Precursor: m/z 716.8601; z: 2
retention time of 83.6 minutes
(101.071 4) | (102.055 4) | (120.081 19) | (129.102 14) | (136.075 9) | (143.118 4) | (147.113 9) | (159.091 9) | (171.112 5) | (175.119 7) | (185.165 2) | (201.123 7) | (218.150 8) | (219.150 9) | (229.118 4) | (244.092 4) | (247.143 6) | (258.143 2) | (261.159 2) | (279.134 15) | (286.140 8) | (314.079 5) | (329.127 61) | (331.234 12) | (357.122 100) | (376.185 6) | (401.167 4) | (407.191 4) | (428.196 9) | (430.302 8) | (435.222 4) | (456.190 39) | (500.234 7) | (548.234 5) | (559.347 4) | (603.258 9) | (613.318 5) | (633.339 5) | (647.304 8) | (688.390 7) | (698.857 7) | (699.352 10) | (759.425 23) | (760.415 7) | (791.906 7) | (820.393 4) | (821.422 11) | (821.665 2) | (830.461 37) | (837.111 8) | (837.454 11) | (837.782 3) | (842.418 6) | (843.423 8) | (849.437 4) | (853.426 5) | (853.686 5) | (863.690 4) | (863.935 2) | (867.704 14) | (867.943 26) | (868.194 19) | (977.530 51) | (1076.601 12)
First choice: C(pyrocam)GGVVFAAEEVLAK (0.70)
Labelled peaks: 102.055 [Imm-E]; 120.081 [Imm-F]; 129.102 [y1-H2O+]; 147.113 [y1+]; 201.123 [y2-NH3+]; 218.150 [y2+]; 219.150 [VF-CO internal]; 229.118 [EV internal]; 247.143 [VF internal]; 329.127 [a4+]; 331.234 [y3+]; 357.122 [b4+]; 401.167 [AAEE internal]; 428.196 [a5+]; 430.302 [y4+]; 456.190 [b5+]; 559.347 [y5+]; 603.258 [b6+]; 688.390 [y6+]; 759.425 [y7+]; 830.461 [y8+]; 977.530 [y9+]; 1076.601 [y10+]

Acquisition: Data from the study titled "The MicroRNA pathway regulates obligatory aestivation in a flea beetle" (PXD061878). Species of origin: Psylliodes chrysocephalus. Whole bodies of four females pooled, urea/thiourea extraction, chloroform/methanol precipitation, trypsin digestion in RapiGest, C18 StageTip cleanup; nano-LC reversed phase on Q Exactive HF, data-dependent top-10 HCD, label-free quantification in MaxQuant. Recorded for this sample: material: whole body, adult females (pool of 4). Peptides were produced with trypsin as the protease. Spectra were acquired by HCD fragmentation.